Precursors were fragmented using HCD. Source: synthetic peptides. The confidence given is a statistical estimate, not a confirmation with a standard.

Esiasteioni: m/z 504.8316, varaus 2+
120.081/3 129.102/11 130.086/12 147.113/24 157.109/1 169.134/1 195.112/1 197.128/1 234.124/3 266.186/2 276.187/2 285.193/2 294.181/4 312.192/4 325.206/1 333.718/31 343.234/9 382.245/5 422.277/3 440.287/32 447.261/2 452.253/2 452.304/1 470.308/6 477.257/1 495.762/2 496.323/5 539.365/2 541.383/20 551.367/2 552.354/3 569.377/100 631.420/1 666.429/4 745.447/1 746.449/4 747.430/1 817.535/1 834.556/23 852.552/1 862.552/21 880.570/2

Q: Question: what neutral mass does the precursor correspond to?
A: Applying (m/z − 1.00728) × 2 yields 1007.649 Da.

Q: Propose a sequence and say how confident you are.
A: RLISVPPVK
Assignment confidence: very high, 99%
Could also be: none

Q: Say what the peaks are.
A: 129.102 [y1-H2O], 130.086 [y1-NH3], 147.113 [y1], 169.134 [VP-CO internal], 195.112 [PP internal], 197.128 [VP internal], 276.187 [b5-H2O++], 285.193 [b5++], 294.181 [VPP internal], 325.206 [b6-NH3++], 333.718 [b6++], 343.234 [y3], 382.245 [b7++], 422.277 [y4-H2O], 440.287 [y4], 470.308 [b4], 496.323 [p-NH3++], 541.383 [a5], 551.367 [b5-H2O], 552.354 [b5-NH3], 569.377 [b5], 666.429 [b6], 746.449 [b7-NH3], 834.556 [a8], 852.552 [y8], 862.552 [b8]

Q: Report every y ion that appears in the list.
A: y1, y3, y4 and y8.

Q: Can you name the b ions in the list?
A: b4, b5, b6, b7 and b8.

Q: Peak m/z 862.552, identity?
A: The signal at m/z 862.552 corresponds to b8, namely the first 8 residues (RLISVPPV), charge 1+.